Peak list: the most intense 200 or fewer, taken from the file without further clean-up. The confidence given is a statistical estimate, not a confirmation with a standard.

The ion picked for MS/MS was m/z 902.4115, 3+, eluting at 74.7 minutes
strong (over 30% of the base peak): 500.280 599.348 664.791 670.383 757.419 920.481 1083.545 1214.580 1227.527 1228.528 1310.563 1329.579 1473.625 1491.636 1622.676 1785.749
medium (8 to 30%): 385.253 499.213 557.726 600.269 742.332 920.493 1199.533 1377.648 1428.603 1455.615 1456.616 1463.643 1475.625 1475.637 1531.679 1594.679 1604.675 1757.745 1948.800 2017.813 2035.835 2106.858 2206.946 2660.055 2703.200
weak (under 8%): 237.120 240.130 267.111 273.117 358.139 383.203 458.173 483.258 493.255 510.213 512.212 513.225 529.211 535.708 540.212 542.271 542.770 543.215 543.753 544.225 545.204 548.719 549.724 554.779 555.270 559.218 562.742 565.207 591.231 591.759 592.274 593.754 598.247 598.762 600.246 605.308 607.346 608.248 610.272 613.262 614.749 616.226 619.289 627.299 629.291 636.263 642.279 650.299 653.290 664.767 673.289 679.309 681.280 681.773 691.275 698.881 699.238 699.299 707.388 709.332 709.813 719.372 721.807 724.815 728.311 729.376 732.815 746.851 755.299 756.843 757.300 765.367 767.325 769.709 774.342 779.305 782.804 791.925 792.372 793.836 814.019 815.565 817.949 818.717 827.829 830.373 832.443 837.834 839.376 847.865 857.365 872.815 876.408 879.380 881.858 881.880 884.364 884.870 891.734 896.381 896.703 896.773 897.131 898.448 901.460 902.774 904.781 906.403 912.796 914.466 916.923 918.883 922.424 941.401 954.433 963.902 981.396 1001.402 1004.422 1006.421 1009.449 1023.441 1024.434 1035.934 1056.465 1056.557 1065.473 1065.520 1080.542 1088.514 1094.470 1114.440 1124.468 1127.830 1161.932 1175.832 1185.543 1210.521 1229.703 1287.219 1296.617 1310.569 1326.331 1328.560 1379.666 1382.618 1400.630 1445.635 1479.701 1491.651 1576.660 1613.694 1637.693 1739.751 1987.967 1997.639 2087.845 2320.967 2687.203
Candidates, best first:
1. GGGPTEKDPDC(cam)ITYMYYSAVDPIR: 0.99
PTMs: carbamidomethylation on C11
Calculated mass: 2704.2149 Da
Intensity explained: 65%
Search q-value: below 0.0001
Source protein: ferroxidase (cp, A0A6P6J1W4)
Location: 538-561
Peak annotations:
920.48 y8
757.42 y7
1083.55 y9
1473.63 b14-H2O
1310.56 b13-H2O
1491.64 b14
1622.68 b15
1227.53 b12
1785.75 b16
599.35 y5
664.79 b13++
670.38 y6
1214.58 y10
500.28 y4
1228.53 b12 13C
385.25 y3
1948.80 b17
2035.84 b18
557.73 b11++
1199.53 a12
1377.65 y11
1463.64 a14
2017.81 b18-H2O
1604.68 b15-H2O
499.21 b6
1594.68 a15
742.33 b8
1757.75 a16
2106.86 b19
559.22 internal TYMY
1114.44 b11
2320.97 b21
884.87 b16-H2O++ 13C
458.17 internal YMY
876.41 y14++
884.36 b16-H2O++
542.27 y9++
1328.56 b13
545.20 internal MYYS
548.72 b11-H2O++
1065.52 y9-H2O
1094.47 b20-H2O++
483.26 y4-NH3

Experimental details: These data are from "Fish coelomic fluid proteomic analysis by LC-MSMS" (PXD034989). The study characterises the proteome of rainbow trout coelomic fluid and looks for proteins that explain why salmonid eggs stay viable after ovulation. Coelomic fluid from three salmonid species was compared with ovarian fluid from non-salmonid fishes. Rainbow trout coelomic fluid was also fractionated by gel filtration and anion exchange, and the fractions that preserved egg viability were analysed. Proteolysis: trypsin. MS/MS acquired on timsTOF Pro.